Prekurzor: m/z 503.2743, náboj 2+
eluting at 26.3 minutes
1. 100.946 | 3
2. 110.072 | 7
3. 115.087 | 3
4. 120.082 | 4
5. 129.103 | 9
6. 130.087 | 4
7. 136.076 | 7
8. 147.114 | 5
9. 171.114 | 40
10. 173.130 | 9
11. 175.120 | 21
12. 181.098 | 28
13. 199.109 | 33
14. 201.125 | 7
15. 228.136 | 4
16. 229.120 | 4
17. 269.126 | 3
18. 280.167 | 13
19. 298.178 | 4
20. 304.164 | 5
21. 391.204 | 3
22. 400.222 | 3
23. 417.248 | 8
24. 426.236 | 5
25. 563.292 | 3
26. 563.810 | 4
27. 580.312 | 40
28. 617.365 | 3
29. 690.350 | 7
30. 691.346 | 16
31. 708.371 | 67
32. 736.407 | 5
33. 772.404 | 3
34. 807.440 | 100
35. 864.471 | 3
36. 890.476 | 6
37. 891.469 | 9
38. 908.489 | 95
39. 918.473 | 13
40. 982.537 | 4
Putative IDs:
1. PTVQYLER, 99%
PTMs: none; Molecular formula: C45H72N12O14; Calculated monoisotopic mass: 1004.5291 Da; Precursor mass error: +4.9 ppm; Intensity explained: 85%; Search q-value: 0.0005; Protein match: Phosphoglycerate kinase (pgk, A0A8S0WDY2); Protein positions: 43-50; Observed mass: 1004.534 Da; Residues whose order the peaks leave open: none
Peaks accounted for:
136.076	immonium Y
171.114	a2
173.130	int(TV-CO)
175.120	y1
181.098	b2-H2O
199.109	b2
201.125	int(TV)
228.136	int(VQ)
280.167	b3-H2O
298.178	b3
304.164	y2
400.222	y3-NH3
417.248	y3
426.236	b4
580.312	y4
691.346	y5-NH3
708.371	y5
807.440	y6
890.476	y7-H2O
891.469	y7-NH3
908.489	y7

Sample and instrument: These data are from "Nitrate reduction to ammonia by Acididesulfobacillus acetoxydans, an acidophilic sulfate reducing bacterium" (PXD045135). Sample species: Acididesulfobacillus acetoxydans. Conditions of this sample: strain: DSM 29876; material: cells; medium: anoxic basal medium with glycerol and yeast extract; time: mid-exponential phase; treatment: sulfate as electron acceptor (20 mM sulfate). Protein cleavage by trypsin. Spectra were acquired by HCD fragmentation; the instrument was Orbitrap Exploris 480.